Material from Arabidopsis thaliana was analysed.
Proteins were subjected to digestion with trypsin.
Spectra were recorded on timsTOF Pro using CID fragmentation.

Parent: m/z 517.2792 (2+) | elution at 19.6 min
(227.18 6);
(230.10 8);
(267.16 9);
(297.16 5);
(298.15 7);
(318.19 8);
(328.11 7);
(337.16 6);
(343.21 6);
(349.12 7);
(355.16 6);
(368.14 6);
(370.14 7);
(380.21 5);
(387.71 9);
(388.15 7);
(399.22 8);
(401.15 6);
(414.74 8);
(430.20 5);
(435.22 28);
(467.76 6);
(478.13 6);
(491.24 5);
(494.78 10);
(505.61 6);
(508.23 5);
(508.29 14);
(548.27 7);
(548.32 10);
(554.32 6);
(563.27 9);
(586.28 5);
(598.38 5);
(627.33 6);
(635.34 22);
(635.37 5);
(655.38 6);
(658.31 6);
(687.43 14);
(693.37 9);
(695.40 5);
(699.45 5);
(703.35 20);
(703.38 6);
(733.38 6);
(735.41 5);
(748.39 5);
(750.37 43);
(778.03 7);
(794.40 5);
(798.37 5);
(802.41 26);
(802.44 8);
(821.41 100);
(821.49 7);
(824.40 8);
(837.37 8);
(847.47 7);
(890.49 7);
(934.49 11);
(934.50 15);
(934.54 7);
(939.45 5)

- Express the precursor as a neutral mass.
  1032.544 Da [(m/z − 1.00728) × 2].

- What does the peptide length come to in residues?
  Length: 11 residues.

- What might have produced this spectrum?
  {"VLADSLGGSSK": "99%"}

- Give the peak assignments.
  399.22 is b4, 435.22 is y5, 467.76 is y10^2+, 548.32 is y6, 635.34 is y7, 750.37 is y8, 821.41 is y9, 934.49 is y10

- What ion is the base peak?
  m/z 821.41 is identified as y9, representing the last 9 residues (ADSLGGSSK), charge 1+.

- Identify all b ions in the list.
  b4.

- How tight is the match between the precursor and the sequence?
  The m/z calculates to 517.2798, so the error is -1.2 ppm.